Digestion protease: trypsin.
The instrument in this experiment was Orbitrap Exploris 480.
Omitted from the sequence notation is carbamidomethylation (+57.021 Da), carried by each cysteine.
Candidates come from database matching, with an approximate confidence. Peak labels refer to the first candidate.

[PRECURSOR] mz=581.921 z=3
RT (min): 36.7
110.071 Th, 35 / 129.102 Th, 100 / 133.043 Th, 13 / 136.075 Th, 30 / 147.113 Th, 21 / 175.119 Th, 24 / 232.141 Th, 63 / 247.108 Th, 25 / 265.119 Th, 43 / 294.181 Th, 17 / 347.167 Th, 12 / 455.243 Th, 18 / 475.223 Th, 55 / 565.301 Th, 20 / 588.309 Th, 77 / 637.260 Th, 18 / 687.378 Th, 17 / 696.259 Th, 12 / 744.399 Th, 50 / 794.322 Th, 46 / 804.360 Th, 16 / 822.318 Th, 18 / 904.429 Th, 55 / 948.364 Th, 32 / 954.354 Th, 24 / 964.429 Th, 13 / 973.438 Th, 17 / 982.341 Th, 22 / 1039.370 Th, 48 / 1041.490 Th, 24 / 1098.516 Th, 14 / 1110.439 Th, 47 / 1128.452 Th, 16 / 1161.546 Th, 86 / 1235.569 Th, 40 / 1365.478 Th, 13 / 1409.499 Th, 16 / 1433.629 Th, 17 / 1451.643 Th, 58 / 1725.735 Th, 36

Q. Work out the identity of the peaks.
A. 110.07 is imm H; 133.04 is imm C(cam); 136.08 is imm Y; 175.12 is y1+; 232.14 is y2+; 265.12 is a2+; 347.17 is y3+; 475.22 is y4+; 588.31 is y5+; 687.38 is y6+; 744.40 is y7+; 822.32 is b7-H2O+; 904.43 is y8+; 982.34 is b8-H2O+; 1039.37 is b9-H2O+; 1041.49 is y9+; 1098.52 is y10+; 1235.57 is y11+; 1433.63 is y13-H2O+; 1451.64 is y13+

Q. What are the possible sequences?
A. EYTDHGHCGVIQDGR
Assignment confidence: very strong, 99%

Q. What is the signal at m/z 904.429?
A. m/z: 904.429 | Ion: y8+ | Description: the last 8 residues (CGVIQDGR), charge 1+

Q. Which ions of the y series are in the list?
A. y1, y2, y3, y4, y5, y6, y7, y8, y9, y10, y11 and y13.

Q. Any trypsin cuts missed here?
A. Zero.